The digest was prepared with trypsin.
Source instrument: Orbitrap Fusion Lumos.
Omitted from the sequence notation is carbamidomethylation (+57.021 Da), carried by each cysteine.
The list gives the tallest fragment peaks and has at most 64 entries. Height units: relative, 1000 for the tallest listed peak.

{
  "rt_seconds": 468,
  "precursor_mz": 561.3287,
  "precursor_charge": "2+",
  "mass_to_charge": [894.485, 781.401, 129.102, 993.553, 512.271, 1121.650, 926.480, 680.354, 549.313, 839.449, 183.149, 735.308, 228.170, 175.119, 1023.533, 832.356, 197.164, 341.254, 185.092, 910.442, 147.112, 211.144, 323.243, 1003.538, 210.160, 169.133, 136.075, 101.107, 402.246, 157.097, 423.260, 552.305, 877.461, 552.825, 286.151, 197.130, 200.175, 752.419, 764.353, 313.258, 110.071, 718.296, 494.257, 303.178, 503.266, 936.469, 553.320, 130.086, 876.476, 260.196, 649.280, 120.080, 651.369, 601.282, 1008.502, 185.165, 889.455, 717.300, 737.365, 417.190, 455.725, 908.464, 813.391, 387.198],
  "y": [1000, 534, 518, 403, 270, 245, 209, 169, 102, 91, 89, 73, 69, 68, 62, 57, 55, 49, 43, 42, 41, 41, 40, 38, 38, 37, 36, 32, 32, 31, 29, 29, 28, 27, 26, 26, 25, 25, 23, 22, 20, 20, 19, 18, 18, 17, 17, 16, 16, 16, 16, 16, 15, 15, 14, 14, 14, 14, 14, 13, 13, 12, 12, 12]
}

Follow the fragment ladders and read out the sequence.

The precursor ion at m/z 561.3287 carries charge 2+, so its neutral mass is 1120.643 Da.

Here is the y series, read from the C-terminus and starting from water plus a proton (19.018):
y1 175.119: +156.101 = R
y2 303.178: +128.059 = Q
y3 402.246: +99.068 = V
y4 549.313: +147.067 = F
y5 680.354: +131.041 = M
y6 781.401: +101.047 = T
y7 894.485: +113.084 = L/I
y8 993.553: +99.068 = V
Beyond the last y ion, up to the whole peptide (MH+): 128.10 = K

b ions: N-terminus first, starting mass one proton (1.007):
b2 228.170: +227.163 = a gap that could be K + V
b3 341.254: +113.084 = L/I

matched_peptide = KVITMFVQR; calculated_mass = 1120.643 Da. The mass differences alone cannot distinguish L from I.

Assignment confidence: almost certain
Assignments: 175.12 y1; 303.18 y2; 402.25 y3; 549.31 y4; 680.35 y5; 781.40 y6; 894.49 y7; 993.55 y8; 228.17 b2; 341.25 b3; 286.15 y2-NH3; 876.48 y7-H2O; 877.46 y7-NH3; 210.16 b2-H2O; 211.14 b2-NH3; 323.24 b3-H2O; 101.11 a1; 200.18 a2; 313.26 a3; 1121.65 p; 120.08 imm(F)
Apparently also in the isolation window: VPSSTVEYLK, 2+, precursor 561.81. Ions: 147.11 y1; 197.13 b2; 260.20 y2; 423.26 y3; 552.31 y4; 651.37 y5; 752.42 y6; 839.45 y7; 926.48 y8; 1023.53 y9